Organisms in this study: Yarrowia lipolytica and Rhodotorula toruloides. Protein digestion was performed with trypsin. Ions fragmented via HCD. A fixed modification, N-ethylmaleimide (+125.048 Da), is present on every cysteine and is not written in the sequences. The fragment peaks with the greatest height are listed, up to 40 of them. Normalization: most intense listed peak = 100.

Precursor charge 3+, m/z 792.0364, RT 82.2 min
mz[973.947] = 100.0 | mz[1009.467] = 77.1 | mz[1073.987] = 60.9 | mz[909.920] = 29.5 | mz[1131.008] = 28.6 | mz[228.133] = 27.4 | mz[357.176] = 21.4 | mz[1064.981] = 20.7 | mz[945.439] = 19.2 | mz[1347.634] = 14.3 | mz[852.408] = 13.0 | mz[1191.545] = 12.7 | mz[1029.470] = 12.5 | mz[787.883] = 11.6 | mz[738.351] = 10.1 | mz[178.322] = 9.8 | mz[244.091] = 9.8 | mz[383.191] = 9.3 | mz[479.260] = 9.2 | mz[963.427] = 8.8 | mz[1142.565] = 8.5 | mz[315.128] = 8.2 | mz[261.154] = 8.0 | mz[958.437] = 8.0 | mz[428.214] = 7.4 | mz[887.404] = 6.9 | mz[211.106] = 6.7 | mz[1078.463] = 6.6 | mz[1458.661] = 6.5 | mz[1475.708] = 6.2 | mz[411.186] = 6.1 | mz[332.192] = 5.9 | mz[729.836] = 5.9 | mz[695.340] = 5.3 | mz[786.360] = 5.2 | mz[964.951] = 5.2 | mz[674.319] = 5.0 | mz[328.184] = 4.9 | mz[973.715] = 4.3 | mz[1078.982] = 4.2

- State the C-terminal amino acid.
  Lysine [K].

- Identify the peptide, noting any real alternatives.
  INEAGADEVQGVLDHMTDFANK, probability 99%

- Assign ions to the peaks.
  211.106 [b2-NH3] | 228.133 [b2] | 244.091 [internal NE] | 261.154 [y2] | 315.128 [internal NEA] | 328.184 [internal VLD] | 332.192 [y3] | 357.176 [b3] | 411.186 [b4-NH3] | 428.214 [b4] | 479.260 [y4] | 674.319 [y12^2] | 695.340 [y6] | 729.836 [y13-NH3^2] | 738.351 [y13^2] | 786.360 [precursor-NH3^3] | 787.883 [y14^2] | 852.408 [y15^2] | 909.920 [y16^2] | 945.439 [y17^2] | 963.427 [y8] | 964.951 [y18-H2O^2] | 973.947 [y18^2] | 1009.467 [y19^2] | 1064.981 [y20-H2O^2] | 1073.987 [y20^2] | 1078.463 [y9] | 1131.008 [y21^2] | 1191.545 [y10] | 1347.634 [y12] | 1458.661 [y13-NH3]

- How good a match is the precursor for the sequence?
  By calculation the m/z is 792.0375, which means an error of -1.4 ppm.